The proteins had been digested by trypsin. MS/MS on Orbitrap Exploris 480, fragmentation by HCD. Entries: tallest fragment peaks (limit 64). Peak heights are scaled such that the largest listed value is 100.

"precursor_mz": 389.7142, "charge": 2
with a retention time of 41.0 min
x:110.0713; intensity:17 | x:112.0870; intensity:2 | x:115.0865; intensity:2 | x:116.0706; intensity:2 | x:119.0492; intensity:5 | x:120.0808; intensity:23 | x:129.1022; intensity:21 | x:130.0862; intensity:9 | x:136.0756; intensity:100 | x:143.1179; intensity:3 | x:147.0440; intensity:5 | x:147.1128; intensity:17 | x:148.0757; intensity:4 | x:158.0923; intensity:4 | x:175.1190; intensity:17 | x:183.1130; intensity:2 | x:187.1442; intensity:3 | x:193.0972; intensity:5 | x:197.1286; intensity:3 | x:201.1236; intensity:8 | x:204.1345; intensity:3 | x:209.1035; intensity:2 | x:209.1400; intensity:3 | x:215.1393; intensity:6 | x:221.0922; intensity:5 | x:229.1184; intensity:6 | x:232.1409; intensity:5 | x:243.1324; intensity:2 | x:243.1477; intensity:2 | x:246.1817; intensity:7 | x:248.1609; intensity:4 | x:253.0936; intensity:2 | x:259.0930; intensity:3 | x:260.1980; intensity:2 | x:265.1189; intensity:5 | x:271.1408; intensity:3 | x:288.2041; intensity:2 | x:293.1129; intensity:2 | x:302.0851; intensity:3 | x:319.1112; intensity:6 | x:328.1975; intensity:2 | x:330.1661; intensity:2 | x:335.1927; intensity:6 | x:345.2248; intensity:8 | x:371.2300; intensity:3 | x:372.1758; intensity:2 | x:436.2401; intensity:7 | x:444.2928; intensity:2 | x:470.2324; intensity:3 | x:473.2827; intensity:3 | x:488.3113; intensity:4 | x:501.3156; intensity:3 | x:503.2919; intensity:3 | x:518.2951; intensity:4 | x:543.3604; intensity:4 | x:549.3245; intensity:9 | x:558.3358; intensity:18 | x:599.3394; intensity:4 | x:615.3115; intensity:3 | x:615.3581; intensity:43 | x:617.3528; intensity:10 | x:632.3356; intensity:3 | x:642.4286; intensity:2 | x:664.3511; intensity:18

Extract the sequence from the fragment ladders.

Precursor neutral mass is 777.414 Da (m/z 389.7142, charge state 2+).

Series: y; read from: C-terminus; start: water plus a proton (19.018):
y1 175.1190: +156.1012 = R
y2 232.1409: +57.0219 = G
y3 345.2248: +113.0839 = L/I
y4 444.2928: +99.0680 = V
y5 501.3156: +57.0228 = G
y6 558.3358: +57.0202 = G
y7 615.3581: +57.0223 = G
Step from the last y ion to MH+: 163.06 = Y

It matches YGGGVIGR, which is 777.413 Da by calculation. These steps cannot tell L from I.

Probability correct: 99%
Ions assigned:
imm R-NH3	112.09
imm Y	136.08
y1-NH3	158.09
y1	175.12
a2	193.10
b2	221.09
y2	232.14
internal GGGV	271.14
y3-NH3	328.20
y3	345.22
y4	444.29
y5	501.32
y6	558.34
y7	615.36